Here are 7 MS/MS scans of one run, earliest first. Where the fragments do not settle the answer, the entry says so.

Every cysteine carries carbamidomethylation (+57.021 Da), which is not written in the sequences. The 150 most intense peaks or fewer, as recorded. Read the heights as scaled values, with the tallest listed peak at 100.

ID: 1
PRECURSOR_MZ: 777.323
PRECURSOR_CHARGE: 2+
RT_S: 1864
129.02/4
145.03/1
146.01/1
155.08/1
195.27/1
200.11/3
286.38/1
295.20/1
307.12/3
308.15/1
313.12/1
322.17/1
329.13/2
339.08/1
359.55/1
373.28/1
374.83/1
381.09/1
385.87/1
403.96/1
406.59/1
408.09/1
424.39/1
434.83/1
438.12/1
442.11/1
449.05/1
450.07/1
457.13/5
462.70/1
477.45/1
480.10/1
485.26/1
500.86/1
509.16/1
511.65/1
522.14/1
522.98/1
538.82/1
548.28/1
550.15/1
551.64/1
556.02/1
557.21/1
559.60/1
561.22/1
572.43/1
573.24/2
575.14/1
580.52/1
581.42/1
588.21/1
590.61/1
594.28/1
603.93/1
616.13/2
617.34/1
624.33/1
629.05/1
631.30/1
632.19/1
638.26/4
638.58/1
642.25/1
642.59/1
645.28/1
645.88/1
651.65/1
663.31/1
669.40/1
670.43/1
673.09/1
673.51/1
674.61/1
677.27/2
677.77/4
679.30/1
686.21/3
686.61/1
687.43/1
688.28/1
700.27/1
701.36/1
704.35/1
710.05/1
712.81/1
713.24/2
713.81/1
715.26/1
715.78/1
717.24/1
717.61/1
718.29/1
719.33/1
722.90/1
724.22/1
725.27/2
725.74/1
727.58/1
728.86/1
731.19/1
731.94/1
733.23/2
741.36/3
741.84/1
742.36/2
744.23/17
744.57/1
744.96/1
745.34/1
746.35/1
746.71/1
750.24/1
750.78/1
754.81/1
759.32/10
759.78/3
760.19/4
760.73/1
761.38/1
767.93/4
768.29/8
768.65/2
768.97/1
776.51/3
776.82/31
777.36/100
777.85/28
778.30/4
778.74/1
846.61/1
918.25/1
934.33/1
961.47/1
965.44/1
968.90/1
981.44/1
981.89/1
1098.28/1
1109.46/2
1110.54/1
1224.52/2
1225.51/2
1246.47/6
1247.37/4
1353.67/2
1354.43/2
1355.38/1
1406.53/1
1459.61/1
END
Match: AKEDETEDR(cit)GDCK [45%]; alternatively another sequence or form [55%]
Identified fragments: 307.12 [y(2) +CK]; 981.44 [y(8)]; 1225.51 [y(10) +DE]; 1354.43 [y(11) +E]; 677.77 [y(11)++]; 200.11 [b(2) +AK]; 329.13 [b(3) +E]; 573.24 [b(5) +DE]; 918.25 [b(8) +TED]; 129.02 [y(1)-H2O]; 768.29 [parent-H2O++]; 1355.38 [y(11) isotope]

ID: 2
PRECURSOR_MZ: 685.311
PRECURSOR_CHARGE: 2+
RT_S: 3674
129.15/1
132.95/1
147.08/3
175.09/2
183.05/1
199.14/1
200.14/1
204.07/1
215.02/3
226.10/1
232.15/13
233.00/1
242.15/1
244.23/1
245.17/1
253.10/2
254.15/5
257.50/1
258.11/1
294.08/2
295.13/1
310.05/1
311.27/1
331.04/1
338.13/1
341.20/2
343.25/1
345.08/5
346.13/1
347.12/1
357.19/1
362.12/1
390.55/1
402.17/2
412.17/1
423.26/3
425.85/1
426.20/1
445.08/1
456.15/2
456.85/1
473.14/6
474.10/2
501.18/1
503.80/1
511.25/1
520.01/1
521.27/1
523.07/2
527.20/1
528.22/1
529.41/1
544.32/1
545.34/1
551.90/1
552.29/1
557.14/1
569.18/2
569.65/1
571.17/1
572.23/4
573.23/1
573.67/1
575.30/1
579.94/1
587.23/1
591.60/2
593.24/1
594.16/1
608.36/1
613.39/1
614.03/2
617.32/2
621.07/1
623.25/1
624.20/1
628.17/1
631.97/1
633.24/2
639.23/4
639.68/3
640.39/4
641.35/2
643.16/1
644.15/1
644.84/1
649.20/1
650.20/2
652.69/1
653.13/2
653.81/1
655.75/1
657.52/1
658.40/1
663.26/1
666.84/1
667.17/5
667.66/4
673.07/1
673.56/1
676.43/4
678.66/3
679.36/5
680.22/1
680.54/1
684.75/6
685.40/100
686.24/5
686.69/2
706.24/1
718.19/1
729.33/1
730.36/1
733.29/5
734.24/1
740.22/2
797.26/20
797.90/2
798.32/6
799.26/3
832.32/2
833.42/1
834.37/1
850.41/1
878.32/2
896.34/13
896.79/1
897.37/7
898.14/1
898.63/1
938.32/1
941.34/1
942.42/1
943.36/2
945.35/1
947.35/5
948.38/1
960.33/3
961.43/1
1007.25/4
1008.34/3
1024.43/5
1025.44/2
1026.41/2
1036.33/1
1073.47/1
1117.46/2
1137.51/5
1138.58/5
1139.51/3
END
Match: ACLQVGTSEEM(ox)K isolated at M+1 [99%]
PTMs: oxidation on M11
Share of listed intensity explained: 23%
Protein's organism: Mus musculus
Identified fragments: 147.08 [y(1) +K]; 294.08 [y(2) +M(ox)]; 423.26 [y(3) +E]; 639.23 [y(5) +SE]; 740.22 [y(6) +T]; 797.26 [y(7) +G]; 896.34 [y(8) +V]; 1024.43 [y(9) +Q]; 1137.51 [y(10) +L]; 232.15 [b(2) +AC]; 345.08 [b(3) +L]; 473.14 [b(4) +Q]; 572.23 [b(5) +V]; 730.36 [b(7) +GT]; 878.32 [y(8)-H2O]; 456.15 [b(4)-NH3]; 204.07 [a(2)]; 544.32 [a(5)]; 474.10 [b(4) isotope]; 573.23 [b(5) isotope]; 1025.44 [y(9) isotope]

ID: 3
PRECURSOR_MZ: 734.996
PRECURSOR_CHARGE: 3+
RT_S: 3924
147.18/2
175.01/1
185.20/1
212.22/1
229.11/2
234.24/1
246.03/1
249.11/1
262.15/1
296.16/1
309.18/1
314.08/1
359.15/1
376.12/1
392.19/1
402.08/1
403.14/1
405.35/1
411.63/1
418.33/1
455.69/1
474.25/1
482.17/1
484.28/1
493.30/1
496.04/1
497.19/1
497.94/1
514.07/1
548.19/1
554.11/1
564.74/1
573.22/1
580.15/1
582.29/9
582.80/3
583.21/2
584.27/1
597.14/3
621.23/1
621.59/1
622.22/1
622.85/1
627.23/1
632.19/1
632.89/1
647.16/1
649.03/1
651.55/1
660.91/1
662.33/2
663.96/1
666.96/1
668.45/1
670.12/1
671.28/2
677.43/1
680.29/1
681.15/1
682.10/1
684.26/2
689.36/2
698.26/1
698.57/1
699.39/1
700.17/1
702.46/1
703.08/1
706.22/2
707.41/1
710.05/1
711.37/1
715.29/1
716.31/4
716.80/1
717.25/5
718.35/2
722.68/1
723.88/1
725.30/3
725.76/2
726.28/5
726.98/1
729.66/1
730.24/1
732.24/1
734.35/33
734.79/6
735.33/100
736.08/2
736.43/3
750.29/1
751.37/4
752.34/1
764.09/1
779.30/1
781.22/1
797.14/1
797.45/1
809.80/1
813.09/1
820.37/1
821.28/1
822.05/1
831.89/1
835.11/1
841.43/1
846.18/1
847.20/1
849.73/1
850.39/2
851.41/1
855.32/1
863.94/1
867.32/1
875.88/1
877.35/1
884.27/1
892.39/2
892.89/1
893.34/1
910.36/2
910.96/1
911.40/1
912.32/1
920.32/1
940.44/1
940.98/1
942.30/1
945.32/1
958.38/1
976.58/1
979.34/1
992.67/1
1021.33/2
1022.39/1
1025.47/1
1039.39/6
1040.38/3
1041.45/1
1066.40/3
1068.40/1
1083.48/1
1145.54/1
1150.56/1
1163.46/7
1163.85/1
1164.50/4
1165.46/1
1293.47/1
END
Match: EPSHDTTAAEPSEVEESATSK isolated at M+1 [99%]
PTMs: none
Share of listed intensity explained: 17%
Protein's organism: Mus musculus
Identified fragments: 147.18 [y(1) +K]; 234.24 [y(2) +S]; 493.30 [y(5) +SAT]; 622.22 [y(6) +E]; 751.37 [y(7) +E]; 850.39 [y(8) +V]; 979.34 [y(9) +E]; 1066.40 [y(10) +S]; 1163.46 [y(11) +P]; 582.29 [y(11)++]; 314.08 [b(3) +EPS]; 910.36 [b(9)]; 455.69 [b(9)++]; 1039.39 [b(10) +E]; 726.28 [b(14)++]; 855.32 [b(16)++ +EE]; 1145.54 [y(11)-H2O]; 809.80 [y(16)-H2O++]; 548.19 [b(5)-H2O]; 750.29 [b(7)-H2O]; 821.28 [b(8)-H2O]; 892.39 [b(9)-H2O]; 752.34 [y(7) isotope]; 851.41 [y(8) isotope]; 1040.38 [b(10) isotope]

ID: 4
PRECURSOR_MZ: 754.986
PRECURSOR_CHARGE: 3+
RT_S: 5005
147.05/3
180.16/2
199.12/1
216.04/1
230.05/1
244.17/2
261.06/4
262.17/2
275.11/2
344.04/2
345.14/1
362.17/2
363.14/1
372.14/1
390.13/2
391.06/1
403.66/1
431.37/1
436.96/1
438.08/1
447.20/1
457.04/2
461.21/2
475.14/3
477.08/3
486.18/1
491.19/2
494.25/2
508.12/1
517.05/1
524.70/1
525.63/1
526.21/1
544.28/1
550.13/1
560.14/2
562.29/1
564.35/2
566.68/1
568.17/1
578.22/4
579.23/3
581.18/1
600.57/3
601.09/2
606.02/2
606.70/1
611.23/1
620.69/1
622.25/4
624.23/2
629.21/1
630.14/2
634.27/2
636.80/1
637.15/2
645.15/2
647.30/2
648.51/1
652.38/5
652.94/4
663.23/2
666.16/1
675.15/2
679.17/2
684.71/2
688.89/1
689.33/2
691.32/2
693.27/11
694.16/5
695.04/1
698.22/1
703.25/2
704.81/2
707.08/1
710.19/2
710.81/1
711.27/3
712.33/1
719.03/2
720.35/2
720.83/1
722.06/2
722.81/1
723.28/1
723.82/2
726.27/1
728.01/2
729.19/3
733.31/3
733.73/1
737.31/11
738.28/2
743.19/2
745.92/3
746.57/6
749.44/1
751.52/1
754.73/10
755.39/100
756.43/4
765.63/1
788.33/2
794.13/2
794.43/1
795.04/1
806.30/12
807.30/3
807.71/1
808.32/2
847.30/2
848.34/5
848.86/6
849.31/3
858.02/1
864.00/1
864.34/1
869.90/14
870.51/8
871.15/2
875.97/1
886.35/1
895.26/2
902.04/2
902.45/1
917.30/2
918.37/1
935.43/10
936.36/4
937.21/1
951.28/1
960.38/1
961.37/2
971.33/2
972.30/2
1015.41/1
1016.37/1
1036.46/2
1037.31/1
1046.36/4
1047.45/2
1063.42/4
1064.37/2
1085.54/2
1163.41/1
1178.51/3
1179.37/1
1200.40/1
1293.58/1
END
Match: LM(ox)TIM(diox)DSMNDQELDSTDGAK [90%]
PTMs: oxidation on M2 and dioxidation on M5
Share of listed intensity explained: 19%
Identified fragments: 147.05 [y(1) +K]; 275.11 [y(3) +GA]; 390.13 [y(4) +D]; 491.19 [y(5) +T]; 578.22 [y(6) +S]; 693.27 [y(7) +D]; 806.30 [y(8) +L]; 935.43 [y(9) +E]; 1063.42 [y(10) +Q]; 1178.51 [y(11) +D]; 261.06 [b(2) +LM(ox)]; 362.17 [b(3) +T]; 475.14 [b(4) +I]; 971.33 [b(8)]; 1200.40 [b(10) +ND]; 729.19 [b(12)++ +QE]; 372.14 [y(4)-H2O]; 788.33 [y(8)-H2O]; 694.16 [y(7) isotope]; 807.30 [y(8) isotope]; 936.36 [y(9) isotope]; 972.30 [b(8) isotope]; 1064.37 [y(10) isotope]; 1179.37 [y(11) isotope]

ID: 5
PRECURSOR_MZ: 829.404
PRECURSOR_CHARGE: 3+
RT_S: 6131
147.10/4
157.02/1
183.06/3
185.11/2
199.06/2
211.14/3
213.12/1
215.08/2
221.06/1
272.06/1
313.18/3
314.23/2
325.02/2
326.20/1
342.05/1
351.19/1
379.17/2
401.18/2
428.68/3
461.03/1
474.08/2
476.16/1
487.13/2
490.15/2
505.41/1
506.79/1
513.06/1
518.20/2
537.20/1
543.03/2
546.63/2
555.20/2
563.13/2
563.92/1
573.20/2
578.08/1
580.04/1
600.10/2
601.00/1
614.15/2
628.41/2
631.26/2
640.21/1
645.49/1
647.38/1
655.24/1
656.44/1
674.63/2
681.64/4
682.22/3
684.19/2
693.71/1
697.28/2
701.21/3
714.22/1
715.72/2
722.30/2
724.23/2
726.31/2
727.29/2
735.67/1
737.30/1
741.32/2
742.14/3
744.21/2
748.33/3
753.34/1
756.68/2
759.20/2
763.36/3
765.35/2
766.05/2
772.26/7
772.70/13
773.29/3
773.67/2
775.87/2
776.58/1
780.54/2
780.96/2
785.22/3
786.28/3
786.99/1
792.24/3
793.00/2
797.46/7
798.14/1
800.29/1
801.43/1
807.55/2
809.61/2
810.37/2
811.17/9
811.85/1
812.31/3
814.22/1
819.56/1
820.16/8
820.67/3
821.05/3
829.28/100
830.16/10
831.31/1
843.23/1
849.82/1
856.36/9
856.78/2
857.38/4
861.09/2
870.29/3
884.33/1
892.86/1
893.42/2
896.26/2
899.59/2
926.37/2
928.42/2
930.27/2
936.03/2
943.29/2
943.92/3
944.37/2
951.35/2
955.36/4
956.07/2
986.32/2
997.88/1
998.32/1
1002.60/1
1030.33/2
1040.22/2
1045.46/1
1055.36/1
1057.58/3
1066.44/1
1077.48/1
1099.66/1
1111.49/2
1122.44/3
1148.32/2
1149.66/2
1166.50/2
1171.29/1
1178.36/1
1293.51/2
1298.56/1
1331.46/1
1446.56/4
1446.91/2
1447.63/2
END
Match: ELEDLTVDTEKEQVPGDVSPER isolated at M+1 [99%]
PTMs: none
Share of listed intensity explained: 6%
Protein's organism: Mus musculus
Identified fragments: 401.18 [y(3) +PER]; 856.36 [y(8)]; 955.36 [y(9) +V]; 1057.58 [y(19)++]; 487.13 [b(4)]; 701.21 [b(6) +LT]; 800.29 [b(7) +V]; 766.05 [b(13)++]

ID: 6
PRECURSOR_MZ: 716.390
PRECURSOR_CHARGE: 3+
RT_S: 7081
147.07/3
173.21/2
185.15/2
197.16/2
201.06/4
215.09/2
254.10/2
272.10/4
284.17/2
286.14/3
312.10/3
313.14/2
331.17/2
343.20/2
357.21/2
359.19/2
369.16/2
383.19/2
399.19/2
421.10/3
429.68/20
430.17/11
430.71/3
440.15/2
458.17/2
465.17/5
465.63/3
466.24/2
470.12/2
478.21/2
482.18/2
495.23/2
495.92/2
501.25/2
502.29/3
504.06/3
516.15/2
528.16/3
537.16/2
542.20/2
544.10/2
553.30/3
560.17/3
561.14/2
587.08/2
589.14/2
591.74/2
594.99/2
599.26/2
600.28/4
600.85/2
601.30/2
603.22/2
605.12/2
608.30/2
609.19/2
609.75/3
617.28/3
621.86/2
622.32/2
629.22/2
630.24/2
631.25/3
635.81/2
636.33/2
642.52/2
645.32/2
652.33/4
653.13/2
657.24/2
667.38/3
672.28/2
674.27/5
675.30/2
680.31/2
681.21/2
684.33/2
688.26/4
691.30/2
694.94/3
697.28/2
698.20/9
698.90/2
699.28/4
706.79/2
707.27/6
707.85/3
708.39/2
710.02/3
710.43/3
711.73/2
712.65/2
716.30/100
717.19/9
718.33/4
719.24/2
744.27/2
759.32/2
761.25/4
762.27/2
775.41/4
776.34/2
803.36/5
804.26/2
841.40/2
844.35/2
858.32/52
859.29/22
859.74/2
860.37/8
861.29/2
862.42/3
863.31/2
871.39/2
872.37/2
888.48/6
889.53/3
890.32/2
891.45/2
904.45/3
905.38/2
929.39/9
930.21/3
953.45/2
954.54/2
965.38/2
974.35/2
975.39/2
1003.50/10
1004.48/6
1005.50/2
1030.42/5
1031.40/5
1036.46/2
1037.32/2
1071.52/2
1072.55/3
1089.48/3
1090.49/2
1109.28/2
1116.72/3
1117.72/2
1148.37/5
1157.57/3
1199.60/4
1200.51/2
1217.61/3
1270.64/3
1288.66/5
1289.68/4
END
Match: KLYSLLGIDLTAPSNNSSPR isolated at M+1 [99%]
PTMs: none
Share of listed intensity explained: 30%
Protein's organism: Mus musculus
Identified fragments: 272.10 [y(2) +PR]; 359.19 [y(3) +S]; 560.17 [y(5) +NS]; 674.27 [y(6) +N]; 761.25 [y(7) +S]; 858.32 [y(8) +P]; 429.68 [y(8)++]; 929.39 [y(9) +A]; 465.17 [y(9)++]; 1030.42 [y(10) +T]; 775.41 [b(7)]; 888.48 [b(8) +I]; 1003.50 [b(9) +D]; 1217.61 [b(11) +LT]; 1288.66 [b(12) +A]; 675.30 [y(6) isotope]; 762.27 [y(7) isotope]; 776.34 [b(7) isotope]; 859.29 [y(8) isotope]; 889.53 [b(8) isotope]; 930.21 [y(9) isotope]; 1004.48 [b(9) isotope]; 1289.68 [b(12) isotope]

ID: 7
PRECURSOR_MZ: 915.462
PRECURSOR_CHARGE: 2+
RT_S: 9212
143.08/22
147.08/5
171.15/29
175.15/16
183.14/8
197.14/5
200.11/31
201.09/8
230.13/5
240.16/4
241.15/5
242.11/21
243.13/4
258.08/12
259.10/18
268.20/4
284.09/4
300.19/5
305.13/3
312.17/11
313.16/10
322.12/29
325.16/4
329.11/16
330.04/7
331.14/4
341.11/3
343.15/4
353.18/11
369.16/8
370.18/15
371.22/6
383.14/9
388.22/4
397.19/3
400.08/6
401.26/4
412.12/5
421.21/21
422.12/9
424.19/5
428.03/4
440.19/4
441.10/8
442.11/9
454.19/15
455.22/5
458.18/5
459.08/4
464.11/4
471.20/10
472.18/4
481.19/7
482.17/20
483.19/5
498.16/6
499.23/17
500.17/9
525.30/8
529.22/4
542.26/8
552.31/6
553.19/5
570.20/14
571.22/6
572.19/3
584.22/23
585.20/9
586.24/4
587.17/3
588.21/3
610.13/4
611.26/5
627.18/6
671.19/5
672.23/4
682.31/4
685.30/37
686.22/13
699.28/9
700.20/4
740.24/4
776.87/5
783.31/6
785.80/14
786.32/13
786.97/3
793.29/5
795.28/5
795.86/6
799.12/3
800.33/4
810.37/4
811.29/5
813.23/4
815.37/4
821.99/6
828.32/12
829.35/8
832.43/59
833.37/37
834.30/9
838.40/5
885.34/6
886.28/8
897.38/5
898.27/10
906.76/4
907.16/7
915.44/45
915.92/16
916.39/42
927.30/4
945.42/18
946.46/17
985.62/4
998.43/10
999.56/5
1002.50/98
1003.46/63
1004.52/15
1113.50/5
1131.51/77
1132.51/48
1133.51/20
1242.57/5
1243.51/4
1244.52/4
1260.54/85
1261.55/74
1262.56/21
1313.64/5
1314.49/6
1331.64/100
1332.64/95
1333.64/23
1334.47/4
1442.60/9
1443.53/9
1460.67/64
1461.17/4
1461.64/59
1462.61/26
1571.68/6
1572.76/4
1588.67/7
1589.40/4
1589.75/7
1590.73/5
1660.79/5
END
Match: GLAQEAEEGLFTYVFR [99%]
PTMs: none
Share of listed intensity explained: 61%
Protein's organism: Mus musculus
Identified fragments: 175.15 [y(1) +R]; 322.12 [y(2) +F]; 421.21 [y(3) +V]; 584.22 [y(4) +Y]; 685.30 [y(5) +T]; 832.43 [y(6) +F]; 945.42 [y(7) +L]; 1002.50 [y(8) +G]; 1131.51 [y(9) +E]; 1260.54 [y(10) +E]; 1331.64 [y(11) +A]; 1460.67 [y(12) +E]; 1588.67 [y(13) +Q]; 171.15 [b(2) +GL]; 242.11 [b(3) +A]; 370.18 [b(4) +Q]; 499.23 [b(5) +E]; 570.20 [b(6) +A]; 699.28 [b(7) +E]; 828.32 [b(8) +E]; 885.34 [b(9) +G]; 998.43 [b(10) +L]; 305.13 [y(2)-NH3]; 815.37 [y(6)-NH3]; 1113.50 [y(9)-H2O]; 1242.57 [y(10)-H2O]; 1313.64 [y(11)-H2O]; 1442.60 [y(12)-H2O]; 1571.68 [y(13)-NH3]; 785.80 [y(13)-H2O++]; 353.18 [b(4)-NH3]; 481.19 [b(5)-H2O]; 482.17 [b(5)-NH3]; 552.31 [b(6)-H2O]; 682.31 [b(7)-NH3]; 810.37 [b(8)-H2O]; 811.29 [b(8)-NH3]; 143.08 [a(2)]; 471.20 [a(5)]; 542.26 [a(6)]; 800.33 [a(8)]; 483.19 [b(5)-NH3 isotope]; 571.22 [b(6) isotope]; 585.20 [y(4) isotope]; 686.22 [y(5) isotope]; 700.20 [b(7) isotope]; 829.35 [b(8) isotope]; 833.37 [y(6) isotope]; 999.56 [b(10) isotope]; 1003.46 [y(8) isotope]; 1132.51 [y(9) isotope]; 1261.55 [y(10) isotope]; 1332.64 [y(11) isotope]; 1572.76 [y(13)-NH3 isotope]

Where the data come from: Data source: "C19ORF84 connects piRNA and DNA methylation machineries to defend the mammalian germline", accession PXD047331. Sample: Mus musculus. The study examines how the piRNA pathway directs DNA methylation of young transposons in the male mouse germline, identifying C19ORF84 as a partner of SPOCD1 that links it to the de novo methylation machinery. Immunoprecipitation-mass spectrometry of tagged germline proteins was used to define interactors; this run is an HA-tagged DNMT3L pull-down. HA immunoprecipitation, on-bead/in-solution tryptic digestion, StageTip cleanup; 50 cm EASY-Spray C18, 190 min gradient on Ultimate 3000 coupled to Orbitrap Fusion Lumos, HCD with ion trap MS2. The protein sample was treated with trypsin for digestion. Measured on Orbitrap Fusion Lumos (HCD). Low-resolution MS/MS; allow 0.5 m/z on fragment masses.